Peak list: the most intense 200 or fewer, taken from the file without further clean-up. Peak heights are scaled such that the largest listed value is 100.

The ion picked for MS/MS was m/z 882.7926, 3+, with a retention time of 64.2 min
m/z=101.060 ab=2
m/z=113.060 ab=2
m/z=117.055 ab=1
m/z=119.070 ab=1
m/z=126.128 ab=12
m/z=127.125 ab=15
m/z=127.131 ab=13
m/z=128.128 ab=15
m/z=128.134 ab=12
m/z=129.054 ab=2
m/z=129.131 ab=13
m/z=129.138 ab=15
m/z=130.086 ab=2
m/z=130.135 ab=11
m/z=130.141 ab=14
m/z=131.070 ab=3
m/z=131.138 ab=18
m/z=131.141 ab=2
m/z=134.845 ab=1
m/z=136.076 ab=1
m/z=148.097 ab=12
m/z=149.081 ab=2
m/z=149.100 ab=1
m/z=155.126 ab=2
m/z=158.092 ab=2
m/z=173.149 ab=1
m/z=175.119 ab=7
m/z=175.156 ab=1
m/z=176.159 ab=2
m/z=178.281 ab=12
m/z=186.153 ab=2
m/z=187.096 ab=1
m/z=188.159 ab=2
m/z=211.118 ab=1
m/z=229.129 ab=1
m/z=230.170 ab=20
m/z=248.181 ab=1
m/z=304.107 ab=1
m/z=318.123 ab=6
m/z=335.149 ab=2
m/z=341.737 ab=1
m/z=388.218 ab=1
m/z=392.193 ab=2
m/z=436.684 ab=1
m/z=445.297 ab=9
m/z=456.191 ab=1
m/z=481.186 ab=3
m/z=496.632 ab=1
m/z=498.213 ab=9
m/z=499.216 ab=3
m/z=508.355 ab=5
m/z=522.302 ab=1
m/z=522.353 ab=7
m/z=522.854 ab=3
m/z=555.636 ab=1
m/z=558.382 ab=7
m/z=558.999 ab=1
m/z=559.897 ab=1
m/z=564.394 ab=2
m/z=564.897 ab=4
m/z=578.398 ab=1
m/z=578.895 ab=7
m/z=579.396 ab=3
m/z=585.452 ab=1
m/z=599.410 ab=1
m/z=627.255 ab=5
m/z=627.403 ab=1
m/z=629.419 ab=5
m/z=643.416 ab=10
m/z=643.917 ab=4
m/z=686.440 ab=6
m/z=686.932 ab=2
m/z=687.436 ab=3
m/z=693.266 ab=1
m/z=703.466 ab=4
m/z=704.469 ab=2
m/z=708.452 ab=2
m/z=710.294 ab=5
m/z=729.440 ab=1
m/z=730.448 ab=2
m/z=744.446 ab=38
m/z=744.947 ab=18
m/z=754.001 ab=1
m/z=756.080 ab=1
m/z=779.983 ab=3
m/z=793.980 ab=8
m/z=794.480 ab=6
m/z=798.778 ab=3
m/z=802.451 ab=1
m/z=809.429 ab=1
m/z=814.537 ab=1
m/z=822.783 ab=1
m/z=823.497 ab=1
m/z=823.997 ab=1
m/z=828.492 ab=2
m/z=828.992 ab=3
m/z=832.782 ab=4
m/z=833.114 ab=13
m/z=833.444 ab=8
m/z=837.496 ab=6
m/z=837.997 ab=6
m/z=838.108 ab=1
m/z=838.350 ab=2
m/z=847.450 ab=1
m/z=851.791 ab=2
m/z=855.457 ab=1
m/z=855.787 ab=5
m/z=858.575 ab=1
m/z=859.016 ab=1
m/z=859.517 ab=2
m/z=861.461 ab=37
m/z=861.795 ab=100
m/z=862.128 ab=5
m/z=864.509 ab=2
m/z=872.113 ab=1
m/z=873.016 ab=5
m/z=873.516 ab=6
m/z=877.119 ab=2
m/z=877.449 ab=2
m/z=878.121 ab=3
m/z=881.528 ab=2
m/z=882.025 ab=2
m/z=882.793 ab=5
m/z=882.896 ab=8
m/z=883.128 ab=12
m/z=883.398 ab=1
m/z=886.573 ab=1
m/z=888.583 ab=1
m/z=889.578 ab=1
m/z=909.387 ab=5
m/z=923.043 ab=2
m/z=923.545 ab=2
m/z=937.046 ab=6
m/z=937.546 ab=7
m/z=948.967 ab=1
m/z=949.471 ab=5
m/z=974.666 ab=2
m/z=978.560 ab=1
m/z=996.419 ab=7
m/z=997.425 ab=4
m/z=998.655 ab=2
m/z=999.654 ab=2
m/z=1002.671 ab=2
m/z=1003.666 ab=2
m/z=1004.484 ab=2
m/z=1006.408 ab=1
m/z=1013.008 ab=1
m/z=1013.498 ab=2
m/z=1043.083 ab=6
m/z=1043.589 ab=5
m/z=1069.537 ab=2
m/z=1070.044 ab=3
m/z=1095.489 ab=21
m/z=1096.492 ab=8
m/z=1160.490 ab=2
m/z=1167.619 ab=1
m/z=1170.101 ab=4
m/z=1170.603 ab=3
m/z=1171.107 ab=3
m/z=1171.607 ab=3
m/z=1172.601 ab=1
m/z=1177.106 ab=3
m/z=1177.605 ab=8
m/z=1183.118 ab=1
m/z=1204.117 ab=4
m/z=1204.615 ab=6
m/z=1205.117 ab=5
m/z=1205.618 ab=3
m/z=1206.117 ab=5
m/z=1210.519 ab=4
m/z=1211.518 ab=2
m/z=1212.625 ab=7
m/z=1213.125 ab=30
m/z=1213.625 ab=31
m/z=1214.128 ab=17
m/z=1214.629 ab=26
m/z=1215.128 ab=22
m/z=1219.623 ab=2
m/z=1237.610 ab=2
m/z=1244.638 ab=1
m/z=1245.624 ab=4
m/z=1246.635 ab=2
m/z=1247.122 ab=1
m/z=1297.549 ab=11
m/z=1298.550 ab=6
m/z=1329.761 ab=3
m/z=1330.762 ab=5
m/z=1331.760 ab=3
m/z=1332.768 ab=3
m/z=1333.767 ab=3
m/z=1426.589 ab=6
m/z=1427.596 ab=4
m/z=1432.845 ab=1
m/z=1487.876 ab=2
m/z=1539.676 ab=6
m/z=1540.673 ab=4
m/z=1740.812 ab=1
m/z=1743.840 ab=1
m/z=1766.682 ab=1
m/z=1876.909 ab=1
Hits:
1) SK[TMT6plex]IQK[TMT6plex]LESDVSAQM[Oxidation]EYC[Carbamidomethyl]R	99%
Calculated monoisotopic mass: 2645.3559 Da
Backbone bonds with an ion: 16 of 17
Peak assignments: parent-CH4SO 3+ M+1 861.795; b9 2+ 744.446; parent-CH4SO 3+ 861.461; y9-CH4SO 1095.489; cleaved tag 230.170; reporter ion 131.138; b9 2+ M+1 744.947; reporter ion 128.128; reporter ion 129.138; reporter ion 127.125; reporter ion 130.141; reporter ion 129.131; reporter ion 127.131; reporter ion 128.134; reporter ion 126.128; parent 3+ M+1 883.128; reporter ion 130.135; y11-CH4SO 1297.549; b7 2+ 643.416; b2 445.297; y3 498.213; b10 2+ 793.980; y9-CH4SO M+1 1096.492; b3 558.382; b13 2+ M+1 937.546; y1 175.119; b5 2+ 522.353; b6 2+ 578.895; y8-CH4SO 996.419; b13 2+ 937.046; y13-CH4SO 1539.676; y11-CH4SO M+1 1298.550; y2-NH3 318.123; y12-CH4SO 1426.589; b11 2+ 837.496; b4 686.440; b10 2+ M+1 794.480; b11 2+ M+1 837.997; b12 2+ M+1 873.516; y4 627.255; parent-CH4SO 3+ M+2 862.128; parent 3+ 882.793; b12 2+ 873.016; y5-CH4SO 710.294; y7-CH4SO 909.387; y10-CH4SO 1210.519; b7 2+ M+1 643.917; y13-CH4SO M+1 1540.673; y8-CH4SO M+1 997.425; y12-CH4SO M+1 1427.596; b5 2+ M+1 522.854; y3-NH3 481.186; b6 2+ M+1 579.396; b8 2+ M+1 687.436; b11-H2O 2+ M+1 828.992; y3 M+1 499.216; y10-CH4SO M+1 1211.518; b12-NH3 2+ 864.509; b8 2+ 686.932; y2 335.149; y6-CH4SO 838.350; y1-NH3 158.092; reporter ion 131.141; b9 1487.876; parent-NH3 3+ 877.119; b11-H2O 2+ 828.492; parent-NH3 3+ M+1 877.449; imm. Y 136.076; internal K[TMT6plex]IQ 599.410

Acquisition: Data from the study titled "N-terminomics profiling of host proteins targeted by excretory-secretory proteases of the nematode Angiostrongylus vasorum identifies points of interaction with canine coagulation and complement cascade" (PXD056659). Organisms in this study: Canis lupus familiaris and Angiostrongylus vasorum. Conditions of this sample: material: plasma (citrate); health: healthy; tmt channels: Angiostrongylus vasorum ESP-treated and PBS control, 5 dogs each; extract: post-polymer N-terminal peptides (TAILS). The digestion used trypsin. Note that the data were acquired on Orbitrap Fusion Lumos with HCD fragmentation.